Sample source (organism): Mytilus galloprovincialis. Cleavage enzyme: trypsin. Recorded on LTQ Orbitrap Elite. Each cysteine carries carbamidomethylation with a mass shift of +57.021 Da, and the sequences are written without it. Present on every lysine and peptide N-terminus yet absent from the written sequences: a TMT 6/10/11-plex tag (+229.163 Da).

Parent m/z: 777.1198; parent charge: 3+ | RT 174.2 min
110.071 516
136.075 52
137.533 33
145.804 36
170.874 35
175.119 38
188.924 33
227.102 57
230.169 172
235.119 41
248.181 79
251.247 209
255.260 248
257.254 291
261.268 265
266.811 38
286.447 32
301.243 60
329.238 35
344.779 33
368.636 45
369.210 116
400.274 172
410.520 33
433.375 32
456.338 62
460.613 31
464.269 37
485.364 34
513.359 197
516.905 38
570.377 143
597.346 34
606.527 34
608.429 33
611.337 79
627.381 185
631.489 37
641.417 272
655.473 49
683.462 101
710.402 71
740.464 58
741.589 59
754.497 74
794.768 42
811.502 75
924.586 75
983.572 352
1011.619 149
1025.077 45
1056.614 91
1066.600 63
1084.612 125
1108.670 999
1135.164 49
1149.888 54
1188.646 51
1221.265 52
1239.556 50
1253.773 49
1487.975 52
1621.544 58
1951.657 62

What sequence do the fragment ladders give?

Precursor: m/z 777.1198; charge: 3+; neutral mass: 2328.338 Da.

Beginning at water plus a proton (19.018), read the y ions from the C-terminus:
y1 175.119: +156.101 = R
y(n) 627.381: +452.262 = an unread stretch
y(n) 740.464: +113.083 = L/I
y(n) 811.502: +71.038 = A
y(n) 924.586: +113.084 = L/I
y(n) 1011.619: +87.033 = S
y(n) 1108.670: +97.051 = P
From the final y ion to the whole peptide (MH+): 1220.67 = an unread stretch

b series, reading in from the N-terminus, initial value a proton (1.007):
b1 329.238: +328.231 = V with the terminal +229.16
b2 400.274: +71.036 = A
b3 513.359: +113.085 = L/I
b4 641.417: +128.058 = Q
b5 754.497: +113.080 = L/I
b7 983.572: +229.075 = a mass that would fit D + N
b8 1084.612: +101.040 = T

Between the cleavages of b 1084.612 and y 1108.670, by the precursor mass: 137.07 = H

So far the sequence reads VALQL[gap 229.075]THPSLAL[gap 452.262]R, with masses in place of the unread parts. Mass does not tell L from I, so L stands for either.

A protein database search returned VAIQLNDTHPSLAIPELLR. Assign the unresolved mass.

The gap of 229.075 is ND, calculated 229.070.
The gap of 452.262 is PELL, calculated 452.263.
Calculated mass 2328.337 Da; observed 2328.338 Da.

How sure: secure, 99%
Assignments:
* 175.119 = y1 +R
* 627.381 = y5
* 740.464 = y6 +I
* 811.502 = y7 +A
* 924.586 = y8 +L
* 1011.619 = y9 +S
* 1108.670 = y10 +P
* 329.238 = b1 +V
* 400.274 = b2 +A
* 513.359 = b3 +I
* 641.417 = b4 +Q
* 754.497 = b5 +L
* 983.572 = b7 +ND
* 1084.612 = b8 +T
* 611.337 = b9++ +H
* 1066.600 = b8-H2O
* 301.243 = a1
* 485.364 = a3
* 227.102 = internal-PE
* 235.119 = internal-HP
* 369.210 = internal-PSLA
* 110.071 = imm(H)
* 230.169 = whole tag